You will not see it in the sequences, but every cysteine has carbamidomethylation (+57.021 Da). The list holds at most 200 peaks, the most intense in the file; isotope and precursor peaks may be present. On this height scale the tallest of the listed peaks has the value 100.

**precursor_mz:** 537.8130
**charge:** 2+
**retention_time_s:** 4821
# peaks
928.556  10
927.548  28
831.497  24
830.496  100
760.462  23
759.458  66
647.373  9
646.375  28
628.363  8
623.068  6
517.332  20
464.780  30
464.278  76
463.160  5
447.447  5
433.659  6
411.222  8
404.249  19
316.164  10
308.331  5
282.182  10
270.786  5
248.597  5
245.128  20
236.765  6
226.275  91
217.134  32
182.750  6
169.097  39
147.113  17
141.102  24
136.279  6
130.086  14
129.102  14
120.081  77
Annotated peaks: 120.08 imm(F), 129.10 y1-H2O, 130.09 y1-NH3, 141.10 int PA-CO, 147.11 y1, 169.10 int PA, 217.13 a2, 245.13 b2, 282.18 int PAL, 316.16 b3, 404.25 y4, 411.22 int PALQ[+0.9840], 464.28 y9++, 464.78 y9++ 13C, 517.33 y5, 628.36 y6-H2O, 646.38 y6, 647.37 y6 13C, 759.46 y7, 760.46 y7 13C, 830.50 y8, 831.50 y8 13C, 927.55 y9, 928.56 y9 13C
Proposed peptide: FPALQ[+0.9840]LTGVK
P(correct): 99%
Modified residues: deamidation on Q5; Calculated monoisotopic mass: 1073.6121 Da; Intensity explained: 83%; Backbone bonds with an ion: 7 of 9; From protein: Iron-sulfur cluster biosynthesis family (CHLRE_07g338350v5, A0A2K3DKE5); Location: 393-402; Taxon: Chlamydomonas reinhardtii; Observed mass: 1073.611 Da; Order not fixed by the main ion series: T7-V9

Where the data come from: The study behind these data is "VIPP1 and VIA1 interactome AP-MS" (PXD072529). Organisms in this study: Synechocystis sp. PCC 6803 and Chlamydomonas reinhardtii. Sample details: extract: co-immunoprecipitation eluate, in-gel trypsin digest. Proteolysis: trypsin. Fragmentation method: HCD.